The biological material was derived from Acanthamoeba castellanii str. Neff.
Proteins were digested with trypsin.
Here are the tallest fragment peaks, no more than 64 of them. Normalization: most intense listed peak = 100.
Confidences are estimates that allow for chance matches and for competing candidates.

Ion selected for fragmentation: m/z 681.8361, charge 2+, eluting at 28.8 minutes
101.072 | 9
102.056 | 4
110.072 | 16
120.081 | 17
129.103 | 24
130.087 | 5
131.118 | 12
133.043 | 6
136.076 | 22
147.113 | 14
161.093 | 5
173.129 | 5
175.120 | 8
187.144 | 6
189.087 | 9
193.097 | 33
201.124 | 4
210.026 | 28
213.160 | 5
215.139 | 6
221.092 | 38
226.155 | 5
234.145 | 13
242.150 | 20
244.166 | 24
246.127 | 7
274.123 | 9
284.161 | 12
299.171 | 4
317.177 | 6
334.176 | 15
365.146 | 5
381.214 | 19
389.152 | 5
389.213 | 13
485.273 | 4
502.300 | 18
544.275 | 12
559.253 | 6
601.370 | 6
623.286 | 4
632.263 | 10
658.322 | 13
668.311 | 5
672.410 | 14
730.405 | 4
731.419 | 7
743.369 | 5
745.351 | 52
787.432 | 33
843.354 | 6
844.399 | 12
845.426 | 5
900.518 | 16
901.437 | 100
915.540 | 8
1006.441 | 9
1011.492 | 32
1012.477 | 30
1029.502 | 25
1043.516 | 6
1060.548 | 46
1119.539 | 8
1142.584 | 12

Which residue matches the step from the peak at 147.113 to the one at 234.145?
The gap comes to 87.032. The residue that fits is serine (S), residue mass 87.032.

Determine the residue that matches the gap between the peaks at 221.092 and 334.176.
The residue mass of leucine or isoleucine (L/I) is 113.084, which matches the gap of 113.084.

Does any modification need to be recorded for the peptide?
None.

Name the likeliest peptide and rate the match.
GYLQGVSNYFSK (confidence 99%)

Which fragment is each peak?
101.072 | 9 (Imm-Q)
102.056 | 4 (none)
110.072 | 16 (none)
120.081 | 17 (Imm-F)
129.103 | 24 (y(1)-H2O)
130.087 | 5 (y(1)-NH3)
131.118 | 12 (none)
133.043 | 6 (none)
136.076 | 22 (Imm-Y)
147.113 | 14 (y(1))
161.093 | 5 (none)
173.129 | 5 (none)
175.120 | 8 (none)
187.144 | 6 (none)
189.087 | 9 (none)
193.097 | 33 (a(2))
201.124 | 4 (none)
210.026 | 28 (none)
213.160 | 5 (none)
215.139 | 6 (none)
221.092 | 38 (b(2))
226.155 | 5 (none)
234.145 | 13 (y(2))
242.150 | 20 (internal-LQ)
244.166 | 24 (none)
246.127 | 7 (none)
274.123 | 9 (none)
284.161 | 12 (none)
299.171 | 4 (internal-LQG)
317.177 | 6 (none)
334.176 | 15 (b(3))
365.146 | 5 (internal-SNY)
381.214 | 19 (y(3))
389.152 | 5 (none)
389.213 | 13 (none)
485.273 | 4 (none)
502.300 | 18 (none)
544.275 | 12 (y(4))
559.253 | 6 (none)
601.370 | 6 (none)
623.286 | 4 (none)
632.263 | 10 (none)
658.322 | 13 (y(5))
668.311 | 5 (none)
672.410 | 14 (none)
730.405 | 4 (none)
731.419 | 7 (none)
743.369 | 5 (none)
745.351 | 52 (y(6))
787.432 | 33 (none)
843.354 | 6 (none)
844.399 | 12 (none)
845.426 | 5 (none)
900.518 | 16 (none)
901.437 | 100 (y(8))
915.540 | 8 (none)
1006.441 | 9 (none)
1011.492 | 32 (y(9)-H2O)
1012.477 | 30 (y(9)-NH3)
1029.502 | 25 (y(9))
1043.516 | 6 (none)
1060.548 | 46 (none)
1119.539 | 8 (none)
1142.584 | 12 (y(10))

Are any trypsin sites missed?
It has none.

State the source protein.
Choice-of-anchor A domain-containing protein (ACA1_164810, L8GRM4), residues 406 to 417.

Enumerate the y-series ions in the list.
y1, y2, y3, y4, y5, y6, y8, y9 and y10.

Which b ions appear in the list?
b2 and b3.